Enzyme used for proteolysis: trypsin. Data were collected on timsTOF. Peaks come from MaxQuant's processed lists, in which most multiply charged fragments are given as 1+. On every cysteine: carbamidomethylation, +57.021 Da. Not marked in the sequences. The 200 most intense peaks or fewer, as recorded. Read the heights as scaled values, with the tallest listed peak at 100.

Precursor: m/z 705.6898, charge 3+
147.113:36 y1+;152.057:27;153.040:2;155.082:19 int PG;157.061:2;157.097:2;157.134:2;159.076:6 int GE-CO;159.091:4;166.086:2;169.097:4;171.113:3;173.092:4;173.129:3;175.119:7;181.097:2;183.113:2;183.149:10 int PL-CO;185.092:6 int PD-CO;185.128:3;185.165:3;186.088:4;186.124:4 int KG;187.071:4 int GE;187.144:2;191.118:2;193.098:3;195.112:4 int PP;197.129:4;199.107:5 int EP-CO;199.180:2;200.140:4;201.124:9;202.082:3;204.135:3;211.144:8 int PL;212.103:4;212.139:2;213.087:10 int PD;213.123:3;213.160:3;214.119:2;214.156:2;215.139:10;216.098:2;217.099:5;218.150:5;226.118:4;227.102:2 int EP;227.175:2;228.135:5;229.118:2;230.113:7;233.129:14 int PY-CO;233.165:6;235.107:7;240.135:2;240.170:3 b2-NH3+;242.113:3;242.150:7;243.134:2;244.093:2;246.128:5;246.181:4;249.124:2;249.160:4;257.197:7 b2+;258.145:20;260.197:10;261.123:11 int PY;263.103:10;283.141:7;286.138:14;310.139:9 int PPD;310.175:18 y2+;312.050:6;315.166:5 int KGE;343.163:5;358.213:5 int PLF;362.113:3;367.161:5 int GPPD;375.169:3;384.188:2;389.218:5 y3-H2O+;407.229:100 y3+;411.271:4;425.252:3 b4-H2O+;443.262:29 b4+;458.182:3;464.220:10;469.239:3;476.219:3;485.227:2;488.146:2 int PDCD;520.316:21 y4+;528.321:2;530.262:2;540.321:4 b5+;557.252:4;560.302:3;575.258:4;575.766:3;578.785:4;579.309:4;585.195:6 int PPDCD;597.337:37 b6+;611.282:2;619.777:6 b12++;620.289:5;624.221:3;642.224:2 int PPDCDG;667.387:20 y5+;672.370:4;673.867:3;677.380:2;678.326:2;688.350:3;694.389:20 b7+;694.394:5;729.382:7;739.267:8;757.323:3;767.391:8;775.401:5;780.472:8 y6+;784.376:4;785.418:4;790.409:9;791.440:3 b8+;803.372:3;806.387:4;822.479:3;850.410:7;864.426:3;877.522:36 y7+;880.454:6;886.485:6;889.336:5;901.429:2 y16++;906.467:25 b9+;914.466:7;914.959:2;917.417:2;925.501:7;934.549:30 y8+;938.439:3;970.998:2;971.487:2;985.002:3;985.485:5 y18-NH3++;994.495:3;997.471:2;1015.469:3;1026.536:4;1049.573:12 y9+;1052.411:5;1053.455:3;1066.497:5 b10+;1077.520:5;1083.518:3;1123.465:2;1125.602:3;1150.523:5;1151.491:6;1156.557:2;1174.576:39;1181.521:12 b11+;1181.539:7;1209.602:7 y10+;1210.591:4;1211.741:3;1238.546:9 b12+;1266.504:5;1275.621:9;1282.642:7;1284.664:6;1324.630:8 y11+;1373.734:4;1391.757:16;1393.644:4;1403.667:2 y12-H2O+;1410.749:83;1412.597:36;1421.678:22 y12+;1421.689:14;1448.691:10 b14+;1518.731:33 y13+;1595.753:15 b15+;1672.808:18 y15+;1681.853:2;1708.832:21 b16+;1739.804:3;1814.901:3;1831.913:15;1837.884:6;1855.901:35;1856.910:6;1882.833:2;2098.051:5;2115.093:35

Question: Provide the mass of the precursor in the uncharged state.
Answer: The expression (m/z − 1.00728) × 3 evaluates to 2114.048 Da.

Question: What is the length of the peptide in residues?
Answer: Number of residues: 19.

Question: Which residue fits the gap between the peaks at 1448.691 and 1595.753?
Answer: Observed difference: 147.062. Matching residue: phenylalanine (F). Residue mass: 147.068.

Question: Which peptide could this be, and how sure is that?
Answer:
1) KKGEPGPPDCDGPLFLPYK - 0.99

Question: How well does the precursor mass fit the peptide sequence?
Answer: Compared with the calculated m/z (705.6908), the error amounts to -1.5 ppm.

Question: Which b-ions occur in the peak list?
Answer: b2, b4, b5, b6, b7, b8, b9, b10, b11, b12, b14, b15 and b16.

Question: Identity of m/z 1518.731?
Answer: Ion: y13+. m/z: 1518.731. Corresponds to the last 13 residues (PPDCDGPLFLPYK), charge 1+.